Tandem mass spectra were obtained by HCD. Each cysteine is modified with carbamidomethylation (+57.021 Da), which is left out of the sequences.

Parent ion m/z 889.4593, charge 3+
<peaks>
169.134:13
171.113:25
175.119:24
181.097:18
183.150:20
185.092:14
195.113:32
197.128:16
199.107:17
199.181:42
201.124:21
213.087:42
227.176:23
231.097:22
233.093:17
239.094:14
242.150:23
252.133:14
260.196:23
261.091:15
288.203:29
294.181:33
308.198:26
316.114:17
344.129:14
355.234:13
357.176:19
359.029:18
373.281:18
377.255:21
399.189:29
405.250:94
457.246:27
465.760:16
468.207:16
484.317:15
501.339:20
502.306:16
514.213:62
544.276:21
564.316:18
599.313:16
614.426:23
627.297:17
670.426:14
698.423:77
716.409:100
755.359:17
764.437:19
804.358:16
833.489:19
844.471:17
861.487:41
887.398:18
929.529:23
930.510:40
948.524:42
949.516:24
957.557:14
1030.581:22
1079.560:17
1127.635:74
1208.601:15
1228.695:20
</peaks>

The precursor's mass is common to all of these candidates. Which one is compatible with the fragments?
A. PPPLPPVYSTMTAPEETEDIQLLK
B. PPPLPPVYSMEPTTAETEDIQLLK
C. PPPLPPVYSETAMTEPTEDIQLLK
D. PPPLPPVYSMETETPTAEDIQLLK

D.

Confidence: 99%
Fragment annotation:
260.196: y2 +LK
373.281: y3 +L
501.339: y4 +Q
614.426: y5 +I
929.529: y8 +AED
1030.581: y9 +T
1127.635: y10 +P
564.316: y10^2+
1228.695: y11 +T
195.113: b2 +PP
405.250: b4 +PL
502.306: b5 +P
698.423: b7 +PV
861.487: b8 +Y
948.524: b9 +S
1079.560: b10 +M
1208.601: b11 +E
484.317: y4-NH3
930.510: b9-H2O
377.255: a4
670.426: a7
833.489: a8
294.181: int PPV
308.198: int PPL
316.114: int AED
355.234: int IQL
357.176: int DIQ
399.189: int PTAE
457.246: int PPVY
514.213: int PTAED
544.276: int PPVYS
627.297: int PTAEDI